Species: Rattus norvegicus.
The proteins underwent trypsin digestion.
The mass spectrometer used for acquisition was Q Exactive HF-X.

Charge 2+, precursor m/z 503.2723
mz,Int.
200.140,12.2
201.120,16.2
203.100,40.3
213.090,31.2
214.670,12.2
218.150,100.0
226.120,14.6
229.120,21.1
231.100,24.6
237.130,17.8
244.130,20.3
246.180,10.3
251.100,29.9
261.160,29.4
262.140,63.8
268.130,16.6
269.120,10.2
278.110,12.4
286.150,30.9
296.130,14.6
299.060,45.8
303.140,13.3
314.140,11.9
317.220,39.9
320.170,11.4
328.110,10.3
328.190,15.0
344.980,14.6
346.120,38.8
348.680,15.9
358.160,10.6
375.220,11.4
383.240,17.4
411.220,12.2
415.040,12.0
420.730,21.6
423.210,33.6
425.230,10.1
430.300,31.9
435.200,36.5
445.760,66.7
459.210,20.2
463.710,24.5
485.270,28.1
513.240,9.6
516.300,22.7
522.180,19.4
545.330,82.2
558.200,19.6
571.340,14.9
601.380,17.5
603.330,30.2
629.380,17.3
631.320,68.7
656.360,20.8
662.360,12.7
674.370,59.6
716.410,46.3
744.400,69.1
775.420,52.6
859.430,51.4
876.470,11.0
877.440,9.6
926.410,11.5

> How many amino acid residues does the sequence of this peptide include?
Residue count: 8.

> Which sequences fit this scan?
DYRPVIDK
Match probability: 95%
Other possibilities: -

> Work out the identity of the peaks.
{"y2-H2O+": 244.130, "a2+": 251.100, "y2+": 262.140, "y3+": 375.220, "b3+": 435.200, "y7++": 445.760, "y5+": 571.340, "b5+": 631.320, "a6+": 716.410, "b6+": 744.400, "b7+": 859.430}

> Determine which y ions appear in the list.
y2, y3, y5 and y7.

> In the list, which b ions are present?
b3, b5, b6 and b7.

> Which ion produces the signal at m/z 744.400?
m/z 744.400 = b6+; the first 6 residues (DYRPVI), charge 1+.